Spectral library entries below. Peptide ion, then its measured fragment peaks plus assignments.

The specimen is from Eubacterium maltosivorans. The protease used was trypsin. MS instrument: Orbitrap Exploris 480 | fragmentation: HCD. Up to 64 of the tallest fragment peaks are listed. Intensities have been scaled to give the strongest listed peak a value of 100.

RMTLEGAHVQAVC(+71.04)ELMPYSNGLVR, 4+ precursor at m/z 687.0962
100.612 3
102.055 6 E immonium
104.053 25 M immonium
129.103 3
147.059 6
160.079 5
162.436 3
164.437 3
168.613 2
175.119 3 y1
199.071 3
228.901 3
233.096 3 MT internal
233.128 11 PY-CO internal
240.299 3
261.124 3 PY internal
304.094 5 C(+71.04)E internal
347.059 3
375.190 3 b10³⁺
417.183 7 C(+71.04)EL internal
425.909 3
448.723 4 b8²⁺
453.244 37 y8²⁺
454.242 6
498.258 9 b9²⁺
518.767 4 y9²⁺
558.335 3 y5
562.290 16 b10²⁺
563.301 4
584.818 3
597.804 47 b11²⁺
628.347 3 y6-NH3
631.325 4 b5
633.341 3
633.839 4
645.366 20 y6
647.340 55 b12²⁺
681.848 18
719.459 3
720.362 4
721.370 4
734.362 20 b13²⁺
746.368 36
757.716 4
784.879 7
798.883 83 b14²⁺
808.426 18 y7
838.422 4
841.433 6
847.922 4
855.427 36 b15²⁺
872.100 4
872.461 3
896.452 6
905.481 100 y8
953.983 3
995.511 8 b9
1036.525 9 y9
1037.504 4
1123.546 4
1293.676 4 b12
1294.667 6
1772.668 4
2190.056 3
Certainty: 90%

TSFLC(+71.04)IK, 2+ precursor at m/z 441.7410
116.070 28
120.081 54 F immonium
129.102 62 y1-H2O
147.058 24
147.113 29 y1
161.092 76 a2
189.087 34 b2
239.082 19
260.199 24 y2
261.158 20 FL internal
288.136 23 LC(+71.04) internal
352.166 36
434.244 66 y3
435.206 27 FLC(+71.04) internal
547.328 75 y4
694.397 100 y5
718.197 18
781.427 44 y6
Certainty: 90%